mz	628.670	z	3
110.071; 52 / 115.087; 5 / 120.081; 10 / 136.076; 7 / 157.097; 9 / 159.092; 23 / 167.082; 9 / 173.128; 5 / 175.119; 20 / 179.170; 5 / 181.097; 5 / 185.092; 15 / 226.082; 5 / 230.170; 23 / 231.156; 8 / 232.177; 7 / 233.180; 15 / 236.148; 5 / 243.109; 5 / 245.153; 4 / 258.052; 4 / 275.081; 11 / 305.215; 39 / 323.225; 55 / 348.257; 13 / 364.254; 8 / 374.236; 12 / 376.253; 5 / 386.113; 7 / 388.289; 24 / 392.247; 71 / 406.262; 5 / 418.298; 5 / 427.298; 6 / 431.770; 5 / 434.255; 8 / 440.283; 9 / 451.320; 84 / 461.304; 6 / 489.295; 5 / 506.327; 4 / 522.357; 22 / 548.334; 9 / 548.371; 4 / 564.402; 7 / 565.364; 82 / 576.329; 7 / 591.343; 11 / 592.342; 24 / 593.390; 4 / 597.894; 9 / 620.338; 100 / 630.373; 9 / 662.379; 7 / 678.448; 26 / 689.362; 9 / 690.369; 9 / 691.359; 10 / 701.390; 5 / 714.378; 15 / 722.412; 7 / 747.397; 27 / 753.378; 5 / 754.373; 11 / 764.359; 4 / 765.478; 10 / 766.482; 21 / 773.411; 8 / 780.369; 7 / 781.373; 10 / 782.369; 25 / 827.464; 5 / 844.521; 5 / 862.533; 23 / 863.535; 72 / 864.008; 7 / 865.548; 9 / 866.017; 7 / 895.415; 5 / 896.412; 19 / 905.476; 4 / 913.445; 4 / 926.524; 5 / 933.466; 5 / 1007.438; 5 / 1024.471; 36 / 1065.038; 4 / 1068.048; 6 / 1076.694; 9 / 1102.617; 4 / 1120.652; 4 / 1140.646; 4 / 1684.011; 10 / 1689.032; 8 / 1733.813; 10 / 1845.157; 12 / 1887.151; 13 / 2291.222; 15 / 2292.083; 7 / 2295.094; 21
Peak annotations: 305.215 cleaved tag | 364.254 a1 | 374.236 y4-18^2 | 392.247 b1 | 431.770 y5^2 | 451.320 y1 | 461.304 a2 | 489.295 b2 | 548.334 y2-17 | 565.364 y2 | 592.342 a3 | 620.338 b3 | 678.448 y3 | 765.478 y4 | 780.369 b4 | 844.521 y5-18 | 862.533 y5
Leading candidate: (tmtpro)-SPMC(cam)NQPSINK(tmtpro), confident
Modifications: a TMTpro tag on the N-terminus, carbamidomethylation on C4 and a TMTpro tag on K11; Formula: C67[13C]14H136N18[15N]4O24S2; Monoisotopic mass: 1882.9890 Da; Explained intensity: 35%; Residues the ladder does not order: N5-Q6

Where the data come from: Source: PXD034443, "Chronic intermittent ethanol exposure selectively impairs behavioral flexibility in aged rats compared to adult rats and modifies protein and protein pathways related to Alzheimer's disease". This one is from Rattus norvegicus. The sample: material: hippocampus; time: aged (70 weeks old at start); tmt mix: ethanol gavage and water gavage rats; fraction: 7. Peptides were generated by digestion with trypsin. Instrument used: Q Exactive HF.